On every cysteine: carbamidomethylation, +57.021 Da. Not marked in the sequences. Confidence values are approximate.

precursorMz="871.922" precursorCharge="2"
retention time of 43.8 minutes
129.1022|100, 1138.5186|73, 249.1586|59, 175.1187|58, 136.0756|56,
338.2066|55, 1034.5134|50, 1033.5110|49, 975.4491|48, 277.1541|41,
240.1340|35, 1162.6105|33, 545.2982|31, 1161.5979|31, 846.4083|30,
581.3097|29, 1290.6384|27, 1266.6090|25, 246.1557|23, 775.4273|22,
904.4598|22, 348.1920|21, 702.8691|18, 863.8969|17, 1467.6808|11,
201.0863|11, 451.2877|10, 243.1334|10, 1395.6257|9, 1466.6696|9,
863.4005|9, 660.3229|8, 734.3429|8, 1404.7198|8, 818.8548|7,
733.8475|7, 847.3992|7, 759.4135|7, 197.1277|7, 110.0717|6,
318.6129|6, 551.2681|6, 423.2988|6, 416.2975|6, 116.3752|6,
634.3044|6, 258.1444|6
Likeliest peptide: YLAEKYEWDVAEAR
Estimated confidence: 99%
Bond coverage: 10 of 13
Source protein: Elongation factor 2 (EEF2, P13639)
Taxon: Homo sapiens
Residues whose order the peaks leave open: Y1-L2, V10-E12
Peak assignments: 136.08 imm(Y), 175.12 y1, 201.09 internal-AE, 240.13 internal-EK-H2O, 246.16 y2, 249.16 a2, 258.14 internal-EK, 277.15 b2, 348.19 b3, 545.30 y5, 660.32 y6, 733.85 y12²⁺, 734.34 y12²⁺ iso1, 846.41 y7, 863.40 precursor-NH3²⁺, 863.90 precursor-NH3²⁺ iso1, 975.45 y8, 1138.52 y9, 1266.61 y10

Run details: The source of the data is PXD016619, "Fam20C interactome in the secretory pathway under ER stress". Species sampled: Homo sapiens. The sample: strain: HepG2; material: cells; genotype: FLAG-tagged Fam20C overexpression; extract: anti-FLAG immunoprecipitation, in-gel digest. Protein digestion was performed with trypsin. The instrument was Q Exactive, and the fragmentation method was HCD.